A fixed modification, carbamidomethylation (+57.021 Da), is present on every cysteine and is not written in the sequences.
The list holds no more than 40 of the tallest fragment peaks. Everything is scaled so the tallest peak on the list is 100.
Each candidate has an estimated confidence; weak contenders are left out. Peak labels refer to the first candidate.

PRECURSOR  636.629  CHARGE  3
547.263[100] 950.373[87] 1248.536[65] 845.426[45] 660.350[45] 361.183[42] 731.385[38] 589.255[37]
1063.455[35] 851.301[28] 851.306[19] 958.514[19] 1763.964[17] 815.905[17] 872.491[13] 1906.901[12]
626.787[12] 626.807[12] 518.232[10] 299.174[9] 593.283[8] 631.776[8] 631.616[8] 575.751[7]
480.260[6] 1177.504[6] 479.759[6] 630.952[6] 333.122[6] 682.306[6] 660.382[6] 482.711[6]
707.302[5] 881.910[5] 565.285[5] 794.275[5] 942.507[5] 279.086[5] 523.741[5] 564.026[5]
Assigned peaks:
279.086: b2
299.174: internal LNA
333.122: b5++
361.183: y3
479.759: y8++
480.260: y8++ 13C
547.263: y4
589.255: b10++
630.952: precursor-NH3+++
660.350: y5
731.385: y6
845.426: y7
851.301: b7
950.373: b8
958.514: y8
1063.455: b9
1177.504: b10
1248.536: b11
Candidate: MM(+15.99)DDRDAVLNALWADR (prob. 65%); alternatively M(+15.99)MDDRDAVLNALWADR (prob. 35%)
The peaks do not settle the modification site.
Observed mass: 1906.865 Da

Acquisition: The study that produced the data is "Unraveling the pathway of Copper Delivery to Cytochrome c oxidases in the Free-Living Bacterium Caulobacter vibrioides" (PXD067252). Sample organism: Caulobacter vibrioides NA1000. Conditions of this sample: strain: NA1000; material: whole cells. Enzyme used for proteolysis: trypsin. The instrument in this experiment was timsTOF Pro.